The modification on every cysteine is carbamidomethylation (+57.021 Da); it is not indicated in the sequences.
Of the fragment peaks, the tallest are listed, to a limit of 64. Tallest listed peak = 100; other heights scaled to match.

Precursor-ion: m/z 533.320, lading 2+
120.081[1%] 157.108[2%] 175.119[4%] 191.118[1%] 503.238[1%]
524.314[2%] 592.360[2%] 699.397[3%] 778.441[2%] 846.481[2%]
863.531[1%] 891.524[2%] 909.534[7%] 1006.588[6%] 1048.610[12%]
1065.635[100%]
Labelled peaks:
- y1+ +R, 175.119
- y5+, 699.397
- y7+ +PI, 909.534
- b5+, 592.360
- b6+ +W, 778.441
- b7+ +I, 891.524
- y1-H2O+, 157.108
- a7+, 863.531
- precursor-H2O++, 524.314
- precursor+, 1065.635
What it could be: {"RPIPQWIR": 0.90}
Modified residues: none
Chemical formula: C50H80N16O10
Monoisotopic mass: 1064.6243 Da
Matched intensity: 84%
Bond coverage: 5 of 7
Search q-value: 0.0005
Precursor neutral mass: 1064.625 Da
Cleavage: one end was not made by the enzyme
Stretches of unproven order: P2-I3, P4-Q5

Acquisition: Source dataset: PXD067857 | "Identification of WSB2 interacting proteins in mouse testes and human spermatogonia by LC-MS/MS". Organisms in this study: Homo sapiens and Mus musculus. The sample: material: spermatogonia cell line lysate; treatment: anti-WSB2 pull-down. Enzyme: trypsin. Acquisition instrument: Orbitrap Fusion Lumos. Charge deconvolution was applied to those fragments whose charge was readable.